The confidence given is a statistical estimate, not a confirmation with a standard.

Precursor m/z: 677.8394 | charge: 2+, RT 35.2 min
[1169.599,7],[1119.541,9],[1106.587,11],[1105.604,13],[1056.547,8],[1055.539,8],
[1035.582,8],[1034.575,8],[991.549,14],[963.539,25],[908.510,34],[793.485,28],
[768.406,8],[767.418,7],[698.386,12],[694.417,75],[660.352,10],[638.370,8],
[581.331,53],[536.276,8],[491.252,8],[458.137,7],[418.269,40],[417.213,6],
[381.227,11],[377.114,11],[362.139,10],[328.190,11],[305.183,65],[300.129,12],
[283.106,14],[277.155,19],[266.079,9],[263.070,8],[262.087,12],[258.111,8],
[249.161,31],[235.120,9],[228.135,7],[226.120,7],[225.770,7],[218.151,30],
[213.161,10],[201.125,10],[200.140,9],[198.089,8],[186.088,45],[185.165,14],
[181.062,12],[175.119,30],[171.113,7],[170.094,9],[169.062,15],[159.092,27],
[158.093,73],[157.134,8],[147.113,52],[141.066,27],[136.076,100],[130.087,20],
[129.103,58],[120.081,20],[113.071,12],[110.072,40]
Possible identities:
* NANM(ox)DVLYLSAK, near certain, 99%
Modifications: oxidation on M4; Formula: C58H95N15O20S; Theoretical neutral mass: 1353.6599 Da; Precursor error: +3.2 ppm; Measured neutral mass: 1353.664 Da; Order not fixed by the main ion series: N1-A2
Peak assignments: immonium Y at 136.076, y6 at 694.417, a2 at 158.093, y3 at 305.183, y1-H2O at 129.103, y5 at 581.331, y1 at 147.113, b2 at 186.088, y4 at 418.269, y8 at 908.510, internal-LY-CO at 249.161, y2 at 218.151, y7 at 793.485, y1-NH3 at 130.087, internal-LY at 277.155, b2-NH3 at 169.062, y9-CH4SO at 991.549, b3-NH3 at 283.106, internal-VL-CO at 185.165, b3 at 300.129, internal-NM(ox) at 262.087, internal-NM(ox)D at 377.114, internal-DVL at 328.190, y2-NH3 at 201.125, internal-M(ox)DV at 362.139, internal-VL at 213.161, y2-H2O at 200.140, y9 isotope at 1056.547, internal-M(ox)D at 263.070, y9 at 1055.539, internal-DVLY at 491.252, y10 at 1169.599

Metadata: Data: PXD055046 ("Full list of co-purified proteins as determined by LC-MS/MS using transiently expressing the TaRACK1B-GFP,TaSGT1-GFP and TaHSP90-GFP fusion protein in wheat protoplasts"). Species of origin: Triticum aestivum. Recorded for this sample: material: protoplasts; genotype: transient expression of TaSGT1-GFP; treatment: bait TaSGT1-GFP; time: 16 h after transfection; extract: immunoprecipitation eluate. The peptides come from proteins digested with trypsin. The technique used to fragment the peptides was HCD.